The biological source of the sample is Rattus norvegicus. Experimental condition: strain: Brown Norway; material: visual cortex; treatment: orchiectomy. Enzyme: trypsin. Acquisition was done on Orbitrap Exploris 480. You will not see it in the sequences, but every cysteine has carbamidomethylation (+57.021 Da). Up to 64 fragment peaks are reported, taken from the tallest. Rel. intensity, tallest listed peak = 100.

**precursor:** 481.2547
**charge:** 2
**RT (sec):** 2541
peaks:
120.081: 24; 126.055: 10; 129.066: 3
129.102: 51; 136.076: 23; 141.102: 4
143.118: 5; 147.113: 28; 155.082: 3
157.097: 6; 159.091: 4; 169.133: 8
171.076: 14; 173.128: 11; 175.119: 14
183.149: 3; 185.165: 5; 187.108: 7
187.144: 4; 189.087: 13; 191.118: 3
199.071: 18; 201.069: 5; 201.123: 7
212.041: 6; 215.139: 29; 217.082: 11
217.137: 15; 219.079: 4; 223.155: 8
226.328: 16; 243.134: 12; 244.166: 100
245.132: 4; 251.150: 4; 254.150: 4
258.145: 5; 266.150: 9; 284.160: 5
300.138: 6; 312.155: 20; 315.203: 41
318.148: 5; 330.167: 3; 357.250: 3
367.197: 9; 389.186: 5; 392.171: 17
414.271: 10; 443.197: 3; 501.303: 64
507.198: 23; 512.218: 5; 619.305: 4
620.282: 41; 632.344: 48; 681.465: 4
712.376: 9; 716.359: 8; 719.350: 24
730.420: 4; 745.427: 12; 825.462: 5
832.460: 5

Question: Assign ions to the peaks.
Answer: y2 = 244.166 | y5 = 501.303 | y1-18 = 129.102 | y6 = 632.344 | y3 = 315.203 | y1 = 147.113 | b3-18 = 312.155 | b2-18 = 199.071 | internal LM-28 = 217.137 | a2 = 189.087 | y7 = 745.427 | internal SL-28 = 173.128 | b2 = 217.082 | y4 = 414.271 | internal SL = 201.123 | internal SV = 187.108 | internal MSV-18 = 300.138 | internal MSVA = 389.186 | internal SVA = 258.145 | internal MS-18 = 201.069 | internal MSV = 318.148 | y8 = 832.460 | internal MS = 219.079 | internal LM = 245.132 | b4-18 = 443.197 | b3 = 330.167

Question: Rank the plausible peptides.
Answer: ESLMSVAPK [confident]

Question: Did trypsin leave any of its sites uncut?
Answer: No, none.

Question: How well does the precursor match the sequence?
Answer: The calculated m/z equals 481.2548; accordingly, the error equals -0.2 ppm.